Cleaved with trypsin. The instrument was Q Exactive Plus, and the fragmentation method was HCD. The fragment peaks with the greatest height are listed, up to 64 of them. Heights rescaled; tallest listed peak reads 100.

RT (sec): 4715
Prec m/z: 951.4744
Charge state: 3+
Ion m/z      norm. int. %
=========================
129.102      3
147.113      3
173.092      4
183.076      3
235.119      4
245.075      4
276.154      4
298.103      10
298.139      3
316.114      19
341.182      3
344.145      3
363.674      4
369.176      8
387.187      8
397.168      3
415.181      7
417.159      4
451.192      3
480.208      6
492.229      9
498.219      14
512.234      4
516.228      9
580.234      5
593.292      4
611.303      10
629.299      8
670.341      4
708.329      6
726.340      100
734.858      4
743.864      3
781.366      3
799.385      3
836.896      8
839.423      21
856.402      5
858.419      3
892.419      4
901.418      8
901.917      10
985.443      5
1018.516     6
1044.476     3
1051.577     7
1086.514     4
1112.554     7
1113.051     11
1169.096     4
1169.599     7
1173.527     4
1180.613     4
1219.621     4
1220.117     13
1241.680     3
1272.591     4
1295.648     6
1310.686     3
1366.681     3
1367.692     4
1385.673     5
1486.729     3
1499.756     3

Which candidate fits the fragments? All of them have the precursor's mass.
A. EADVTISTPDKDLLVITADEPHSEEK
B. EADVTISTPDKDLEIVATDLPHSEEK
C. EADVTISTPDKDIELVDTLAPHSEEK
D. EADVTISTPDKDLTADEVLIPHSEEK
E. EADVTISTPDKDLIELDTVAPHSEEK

Option D. Matched ions (b and y): 15 for A, 16 for B, 15 for C, 23 for D and 15 for E.

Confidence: 99%
Peak assignments:
147.113 → y(1) +K
276.154 → y(2) +E
492.229 → y(4) +SE
726.340 → y(6) +PH
363.674 → y(6)^2
839.423 → y(7) +I
1051.577 → y(9) +VL
1180.613 → y(10) +E
1295.648 → y(11) +D
1366.681 → y(12) +A
1018.516 → y(18)^2
1169.096 → y(21)^2 +IST
1219.621 → y(22)^2 +T
316.114 → b(3) +EAD
415.181 → b(4) +V
516.228 → b(5) +T
1272.591 → b(12)
1385.673 → b(13) +L
1486.729 → b(14) +T
743.864 → b(14)^2
836.896 → b(16)^2 +AD
901.418 → b(17)^2 +E
1112.554 → b(21)^2
129.102 → y(1)-18
387.187 → y(3)-18
708.329 → y(6)-18
183.076 → b(2)-18
298.103 → b(3)-18
397.168 → b(4)-18
498.219 → b(5)-18
611.303 → b(6)-18
799.385 → b(8)-18
734.858 → b(14)-18^2
892.419 → b(17)-18^2
173.092 → a(2)
235.119 → PH internal
245.075 → DE internal
341.182 → PDK internal
344.145 → DEV internal
417.159 → TADE internal
451.192 → PHSE internal
580.234 → PHSEE internal
670.341 → PDKDLT internal
901.917 → b(17)^2 isotope
1113.051 → b(21)^2 isotope
1169.599 → y(21)^2 isotope
1367.692 → y(12) isotope